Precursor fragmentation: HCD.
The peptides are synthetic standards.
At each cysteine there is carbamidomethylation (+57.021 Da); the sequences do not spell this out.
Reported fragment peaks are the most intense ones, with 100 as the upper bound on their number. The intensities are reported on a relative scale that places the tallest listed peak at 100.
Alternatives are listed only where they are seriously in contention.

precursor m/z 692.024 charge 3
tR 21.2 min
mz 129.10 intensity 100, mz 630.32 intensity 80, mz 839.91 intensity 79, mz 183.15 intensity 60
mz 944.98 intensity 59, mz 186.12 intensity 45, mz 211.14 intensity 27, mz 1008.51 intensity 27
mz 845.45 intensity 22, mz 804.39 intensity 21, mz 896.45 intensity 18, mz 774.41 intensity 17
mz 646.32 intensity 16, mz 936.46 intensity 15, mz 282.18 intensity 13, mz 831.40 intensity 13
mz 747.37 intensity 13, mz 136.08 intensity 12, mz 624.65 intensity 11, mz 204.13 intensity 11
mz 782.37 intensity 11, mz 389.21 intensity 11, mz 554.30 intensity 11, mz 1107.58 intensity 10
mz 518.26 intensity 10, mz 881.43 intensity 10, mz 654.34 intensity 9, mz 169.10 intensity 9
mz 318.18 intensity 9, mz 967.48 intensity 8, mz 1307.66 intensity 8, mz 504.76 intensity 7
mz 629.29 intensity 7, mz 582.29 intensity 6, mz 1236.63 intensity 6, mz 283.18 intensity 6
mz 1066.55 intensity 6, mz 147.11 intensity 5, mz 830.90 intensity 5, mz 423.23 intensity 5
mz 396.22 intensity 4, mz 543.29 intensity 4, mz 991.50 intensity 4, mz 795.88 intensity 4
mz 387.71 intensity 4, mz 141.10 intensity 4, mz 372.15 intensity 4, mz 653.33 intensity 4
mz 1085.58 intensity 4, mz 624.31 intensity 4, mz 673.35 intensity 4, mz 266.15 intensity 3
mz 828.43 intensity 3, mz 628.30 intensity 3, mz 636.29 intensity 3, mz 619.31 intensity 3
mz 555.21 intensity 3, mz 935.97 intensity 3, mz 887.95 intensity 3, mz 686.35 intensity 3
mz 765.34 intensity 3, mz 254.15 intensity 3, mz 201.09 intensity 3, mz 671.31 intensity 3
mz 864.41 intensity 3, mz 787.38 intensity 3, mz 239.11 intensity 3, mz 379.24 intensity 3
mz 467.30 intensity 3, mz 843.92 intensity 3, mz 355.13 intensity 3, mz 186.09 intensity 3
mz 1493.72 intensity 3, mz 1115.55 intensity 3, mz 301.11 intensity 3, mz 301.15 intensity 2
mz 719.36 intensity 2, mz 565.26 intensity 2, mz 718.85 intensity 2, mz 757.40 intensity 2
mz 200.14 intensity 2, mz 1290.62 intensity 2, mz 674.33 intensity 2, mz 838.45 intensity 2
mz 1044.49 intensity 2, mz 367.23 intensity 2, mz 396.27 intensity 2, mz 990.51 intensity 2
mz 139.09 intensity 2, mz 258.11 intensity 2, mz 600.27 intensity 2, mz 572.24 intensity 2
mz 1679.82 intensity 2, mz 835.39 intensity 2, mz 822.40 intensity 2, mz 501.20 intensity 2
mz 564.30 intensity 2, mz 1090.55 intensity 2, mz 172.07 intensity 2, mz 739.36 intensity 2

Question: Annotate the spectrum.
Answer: 129.10: y1-H2O | 136.08: imm Y | 147.11: y1 | 169.10: b2-NH3 | 172.07: int(NG) | 183.15: int(PI-CO) | 186.09: int(AN) | 186.12: b2 | 200.14: int(AK) | 201.09: int(EA) | 204.13: y2 | 211.14: int(PI) | 258.11: int(QE) | 266.15: b3-NH3 | 282.18: int(PIA) | 283.18: b3 | 301.11: int(NGE) | 301.15: y3-NH3 | 318.18: y3 | 379.24: b4-NH3 | 387.71: y7²⁺ | 389.21: y4 | 423.23: y8²⁺ | 467.30: b5 | 504.76: y9²⁺ | 518.26: y5 | 554.30: y10²⁺ | 582.29: int(PIANGE) | 628.30: y6-H2O | 629.29: y6-NH3 | 630.32: y18³⁺ | 646.32: y6 | 686.35: parent-NH3³⁺ | 718.85: y13²⁺ | 747.37: y14²⁺ | 774.41: y7 | 795.88: y15-NH3²⁺ | 804.39: y15²⁺ | 830.90: y16-H2O²⁺ | 831.40: y16-NH3²⁺ | 838.45: b9 | 839.91: y16²⁺ | 845.45: y8 | 896.45: y17²⁺ | 935.97: b18²⁺ | 936.46: y18-NH3²⁺ | 944.98: y18²⁺ | 967.48: b10 | 990.51: y9-H2O | 991.50: y9-NH3 | 1008.51: y9 | 1066.55: b11 | 1090.55: y10-NH3 | 1107.58: y10 | 1236.63: y11 | 1307.66: y12 | 1493.72: y14

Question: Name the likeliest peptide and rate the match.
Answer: GKPIANGEAEVYAKQEANGK
Estimated probability: 0.99
Close rivals: -